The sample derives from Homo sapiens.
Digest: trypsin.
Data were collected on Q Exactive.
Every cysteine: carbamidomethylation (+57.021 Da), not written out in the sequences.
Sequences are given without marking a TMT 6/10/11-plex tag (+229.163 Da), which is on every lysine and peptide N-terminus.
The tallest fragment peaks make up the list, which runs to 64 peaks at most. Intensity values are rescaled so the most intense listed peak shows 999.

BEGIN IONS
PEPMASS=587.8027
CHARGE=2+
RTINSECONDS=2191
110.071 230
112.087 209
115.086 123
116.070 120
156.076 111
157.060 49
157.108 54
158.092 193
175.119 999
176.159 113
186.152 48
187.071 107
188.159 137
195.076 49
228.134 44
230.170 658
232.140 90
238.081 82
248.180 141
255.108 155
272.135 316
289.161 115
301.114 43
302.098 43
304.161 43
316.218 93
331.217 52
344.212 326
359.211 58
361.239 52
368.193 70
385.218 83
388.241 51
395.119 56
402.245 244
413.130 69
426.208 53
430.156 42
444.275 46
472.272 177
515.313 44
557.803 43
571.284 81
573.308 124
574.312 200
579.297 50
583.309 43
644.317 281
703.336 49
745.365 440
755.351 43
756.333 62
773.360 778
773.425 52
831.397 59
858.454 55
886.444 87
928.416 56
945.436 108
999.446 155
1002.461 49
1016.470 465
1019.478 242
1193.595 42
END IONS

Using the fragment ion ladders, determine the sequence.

Charge 2+ and m/z 587.8027 put the neutral mass of the precursor at 1173.591 Da.

y series read C-terminus first; origin at water plus a proton (19.018):
y1 175.119: +156.101 = R
y2 289.161: +114.042 = N
y3 402.245: +113.084 = L/I
y? 703.336: +301.091 = a gap that fits D + W (order open)
y? 831.397: +128.061 = Q
Gap between the last y ion and the whole peptide (MH+): 343.20 = N with the terminal +229.16

Reading the b ions from the N-terminus, with a proton (1.007) as the start:
b1 344.212: +343.205 = N with the terminal +229.16
b2 472.272: +128.060 = Q
b4 644.317: +172.045 = a gap that fits D + G (order open)
b5 773.360: +129.043 = E
b6 886.444: +113.084 = L/I
What is left from the last b ion to MH+ less water: 270.14 = a gap that fits N + R (order open)

What the steps support is NQ[gap 172.045]ELNR; they leave the rest open. L is written for L/I.

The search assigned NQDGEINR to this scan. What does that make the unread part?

DG weighs 172.048, for the gap of 172.045.
Peptide mass: 1173.594 Da (calculated).

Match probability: 99%
Peak annotations: 112.087: Imm-R-17, 157.108: y(1)-18, 158.092: y(1)-17, 175.119: y(1), 187.071: int GE, 228.134: int IN, 230.170: intact tag, 272.135: y(2)-17, 289.161: y(2), 301.114: int QDG, 302.098: int DGE, 316.218: a(1), 344.212: b(1), 385.218: y(3)-17, 402.245: y(3), 430.156: int QDGE, 444.275: a(2), 472.272: b(2), 571.284: y(5)-17, 644.317: b(4), 703.336: y(6), 745.365: a(5), 755.351: b(5)-18, 756.333: b(5)-17, 773.360: b(5), 831.397: y(7), 858.454: a(6), 886.444: b(6)